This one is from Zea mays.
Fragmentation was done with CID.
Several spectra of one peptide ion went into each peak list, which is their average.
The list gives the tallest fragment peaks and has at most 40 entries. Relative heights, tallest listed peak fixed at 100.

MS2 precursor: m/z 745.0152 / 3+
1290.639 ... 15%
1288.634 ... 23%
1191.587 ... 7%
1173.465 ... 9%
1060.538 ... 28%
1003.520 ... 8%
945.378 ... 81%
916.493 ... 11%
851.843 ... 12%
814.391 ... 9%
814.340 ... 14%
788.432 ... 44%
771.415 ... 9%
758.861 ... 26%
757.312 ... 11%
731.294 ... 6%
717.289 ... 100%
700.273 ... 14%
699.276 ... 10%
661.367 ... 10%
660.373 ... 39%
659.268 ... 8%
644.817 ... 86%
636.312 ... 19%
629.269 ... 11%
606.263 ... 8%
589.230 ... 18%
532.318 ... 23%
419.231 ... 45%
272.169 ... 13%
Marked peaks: 272.169 y2 +PR; 419.231 y3 +F; 532.318 y4 +I; 660.373 y5 +Q; 788.432 y6 +Q; 916.493 y7 +Q; 1003.520 y8 +S; 1060.538 y9 +G; 1191.587 y10 +M; 1288.634 y11 +P; 644.817 y11 2+; 758.861 y13 2+ +PM; 589.230 b7; 717.289 b8 +Q; 814.340 b9 +P; 945.378 b10 +M; 1173.465 b12 +PM; 636.312 y11-NH3 2+; 699.276 b8-H2O; 629.269 int. PMGSQQ; 661.367 y5 iso1
Sequences that fit:
#1 AGSGGMQQPMPMGSQQQIFPR	0.99
Modifications: none
Monoisotopic mass: 2232.0238 Da
Bonds covered: 13 of 20